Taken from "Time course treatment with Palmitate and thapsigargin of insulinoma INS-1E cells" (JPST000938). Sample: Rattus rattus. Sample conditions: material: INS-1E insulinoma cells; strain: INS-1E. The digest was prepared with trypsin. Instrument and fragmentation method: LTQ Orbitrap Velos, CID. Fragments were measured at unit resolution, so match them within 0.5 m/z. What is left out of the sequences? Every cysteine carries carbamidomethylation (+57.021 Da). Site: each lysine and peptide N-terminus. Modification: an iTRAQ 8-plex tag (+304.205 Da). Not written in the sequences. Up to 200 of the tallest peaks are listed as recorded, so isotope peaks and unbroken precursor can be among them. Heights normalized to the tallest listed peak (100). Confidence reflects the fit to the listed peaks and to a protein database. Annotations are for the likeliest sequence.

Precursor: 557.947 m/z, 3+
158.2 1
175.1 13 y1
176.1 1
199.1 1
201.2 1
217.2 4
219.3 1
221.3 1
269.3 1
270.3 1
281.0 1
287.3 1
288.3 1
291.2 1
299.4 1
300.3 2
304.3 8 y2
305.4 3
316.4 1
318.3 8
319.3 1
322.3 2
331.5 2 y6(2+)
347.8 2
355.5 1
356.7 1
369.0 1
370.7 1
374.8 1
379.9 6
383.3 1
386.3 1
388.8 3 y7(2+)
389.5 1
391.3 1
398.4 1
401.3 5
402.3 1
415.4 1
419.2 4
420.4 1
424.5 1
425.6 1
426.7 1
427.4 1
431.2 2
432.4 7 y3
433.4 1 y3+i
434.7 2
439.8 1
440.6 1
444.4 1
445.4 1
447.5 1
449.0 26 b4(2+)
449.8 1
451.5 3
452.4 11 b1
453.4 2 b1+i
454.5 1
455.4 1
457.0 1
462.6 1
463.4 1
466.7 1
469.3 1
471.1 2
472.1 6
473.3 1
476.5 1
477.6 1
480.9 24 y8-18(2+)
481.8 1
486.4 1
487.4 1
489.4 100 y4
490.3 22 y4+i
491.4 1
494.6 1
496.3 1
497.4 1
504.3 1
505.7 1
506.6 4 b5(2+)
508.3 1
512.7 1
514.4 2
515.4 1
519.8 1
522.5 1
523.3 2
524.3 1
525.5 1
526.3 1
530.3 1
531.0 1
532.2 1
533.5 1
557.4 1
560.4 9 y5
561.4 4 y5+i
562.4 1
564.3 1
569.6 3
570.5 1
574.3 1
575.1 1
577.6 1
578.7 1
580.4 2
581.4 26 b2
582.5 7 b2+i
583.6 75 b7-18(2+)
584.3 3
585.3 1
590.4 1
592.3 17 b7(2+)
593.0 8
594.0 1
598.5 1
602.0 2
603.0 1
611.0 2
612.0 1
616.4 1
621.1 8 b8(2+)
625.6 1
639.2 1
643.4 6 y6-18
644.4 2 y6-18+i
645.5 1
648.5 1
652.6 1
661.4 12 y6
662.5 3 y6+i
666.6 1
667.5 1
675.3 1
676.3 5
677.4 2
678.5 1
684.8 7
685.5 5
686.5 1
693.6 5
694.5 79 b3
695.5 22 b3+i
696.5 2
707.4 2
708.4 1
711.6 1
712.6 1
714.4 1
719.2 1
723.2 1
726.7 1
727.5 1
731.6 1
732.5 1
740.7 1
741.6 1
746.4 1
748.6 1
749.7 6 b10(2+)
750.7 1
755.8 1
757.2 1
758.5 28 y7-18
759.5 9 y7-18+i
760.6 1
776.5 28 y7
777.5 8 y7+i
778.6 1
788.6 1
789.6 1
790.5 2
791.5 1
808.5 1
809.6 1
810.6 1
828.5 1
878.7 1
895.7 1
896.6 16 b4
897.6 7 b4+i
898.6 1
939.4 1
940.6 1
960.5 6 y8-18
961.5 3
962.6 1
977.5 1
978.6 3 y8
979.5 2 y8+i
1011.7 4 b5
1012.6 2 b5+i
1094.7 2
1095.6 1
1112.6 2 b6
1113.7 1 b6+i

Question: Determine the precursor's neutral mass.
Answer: Result 1670.819 Da; calc: (m/z − 1.00728) × 3.

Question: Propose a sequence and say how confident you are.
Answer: FEIW(ox)DTAGQER
ID confidence: 90%

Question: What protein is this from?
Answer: Ras-related protein Rab-5A (Rab5a, M0RC99, Rattus norvegicus), residues 71 to 81 (shared; other genes: 3).